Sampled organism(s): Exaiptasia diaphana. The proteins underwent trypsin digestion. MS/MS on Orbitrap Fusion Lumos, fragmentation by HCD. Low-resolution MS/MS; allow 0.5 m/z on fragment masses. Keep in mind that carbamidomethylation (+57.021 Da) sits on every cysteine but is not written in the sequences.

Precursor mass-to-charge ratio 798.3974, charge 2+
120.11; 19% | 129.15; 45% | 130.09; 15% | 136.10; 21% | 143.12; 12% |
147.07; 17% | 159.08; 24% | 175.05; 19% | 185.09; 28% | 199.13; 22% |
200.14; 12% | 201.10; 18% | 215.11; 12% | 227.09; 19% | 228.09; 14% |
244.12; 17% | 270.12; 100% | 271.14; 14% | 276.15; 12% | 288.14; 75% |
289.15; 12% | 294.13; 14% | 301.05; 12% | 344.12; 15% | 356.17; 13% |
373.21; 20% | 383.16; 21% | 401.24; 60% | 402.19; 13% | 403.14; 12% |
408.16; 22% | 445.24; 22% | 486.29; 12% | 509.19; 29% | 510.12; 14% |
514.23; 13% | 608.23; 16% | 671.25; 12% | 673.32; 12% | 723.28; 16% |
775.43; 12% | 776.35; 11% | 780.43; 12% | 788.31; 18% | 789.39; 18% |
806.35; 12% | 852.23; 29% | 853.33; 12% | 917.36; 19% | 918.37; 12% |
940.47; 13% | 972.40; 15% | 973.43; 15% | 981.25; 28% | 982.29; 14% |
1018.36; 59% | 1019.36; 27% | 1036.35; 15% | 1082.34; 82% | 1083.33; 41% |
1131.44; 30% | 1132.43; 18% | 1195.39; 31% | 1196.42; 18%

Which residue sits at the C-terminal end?
Lysine, K.

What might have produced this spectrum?
SSLLITEEDVTNM[+15.9949]K
How sure: 0.99

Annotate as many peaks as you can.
{"270.12": "b3-H2O", "1082.34": "y9", "288.14": "b3", "401.24": "b4", "129.15": "y1-H2O", "1083.33": "y9 13C", "1195.39": "y10", "509.19": "y4", "852.23": "y7", "981.25": "y8", "408.16": "y3", "383.16": "b4-H2O", "373.21": "a4", "175.05": "b2", "1196.42": "y10 13C", "147.07": "y1 or a2", "608.23": "y5", "723.28": "y6", "294.13": "y2", "982.29": "y8 13C", "514.23": "b5", "402.19": "b4 13C", "853.33": "y7 13C", "486.29": "a5", "276.15": "y2-H2O"}

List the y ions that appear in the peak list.
y2, y3, y4, y5, y6, y7, y8, y9 and y10.

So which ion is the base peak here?
The peak at m/z 270.12 is b3-H2O: the first 3 residues (SSL), charge 1+ after loss of water.